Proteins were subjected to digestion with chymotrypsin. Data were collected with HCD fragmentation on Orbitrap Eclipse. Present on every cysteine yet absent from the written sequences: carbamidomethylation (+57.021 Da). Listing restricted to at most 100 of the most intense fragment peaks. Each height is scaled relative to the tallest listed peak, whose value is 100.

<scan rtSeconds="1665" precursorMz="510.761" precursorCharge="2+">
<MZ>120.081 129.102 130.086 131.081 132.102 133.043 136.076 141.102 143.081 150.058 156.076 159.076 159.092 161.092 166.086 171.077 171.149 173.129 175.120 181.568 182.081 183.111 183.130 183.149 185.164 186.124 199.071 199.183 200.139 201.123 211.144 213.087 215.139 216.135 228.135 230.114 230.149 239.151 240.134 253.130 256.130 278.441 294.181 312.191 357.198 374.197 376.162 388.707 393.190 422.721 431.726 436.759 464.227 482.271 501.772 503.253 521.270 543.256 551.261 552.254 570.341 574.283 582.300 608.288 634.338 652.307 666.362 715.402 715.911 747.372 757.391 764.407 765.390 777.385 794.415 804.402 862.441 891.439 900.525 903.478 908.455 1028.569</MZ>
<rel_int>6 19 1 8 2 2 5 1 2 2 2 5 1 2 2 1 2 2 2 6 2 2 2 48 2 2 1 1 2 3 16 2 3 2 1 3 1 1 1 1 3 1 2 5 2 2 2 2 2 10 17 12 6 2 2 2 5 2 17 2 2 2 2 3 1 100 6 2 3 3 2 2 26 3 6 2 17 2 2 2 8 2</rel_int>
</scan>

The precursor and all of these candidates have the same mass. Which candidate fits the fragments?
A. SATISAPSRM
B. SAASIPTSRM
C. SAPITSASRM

SAPITSASRM, candidate C. Matched b and y ions by option: 5 for A, 6 for B and 10 for C.

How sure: 99%
Fragment matches:
- 131.08: a2+
- 150.06: y1+
- 159.08: b2+
- 183.15: PI-CO internal
- 211.14: PI internal
- 215.14: IT internal
- 228.14: a3+
- 256.13: b3+
- 294.18: PIT-H2O internal
- 312.19: PIT internal
- 374.20: y7-H2O++
- 376.16: y3-NH3+
- 393.19: y3+
- 422.72: y8-H2O++
- 431.73: y8++
- 464.23: y4+
- 551.26: y5+
- 652.31: y6+
- 747.37: y7-H2O+
- 765.39: y7+
- 862.44: y8+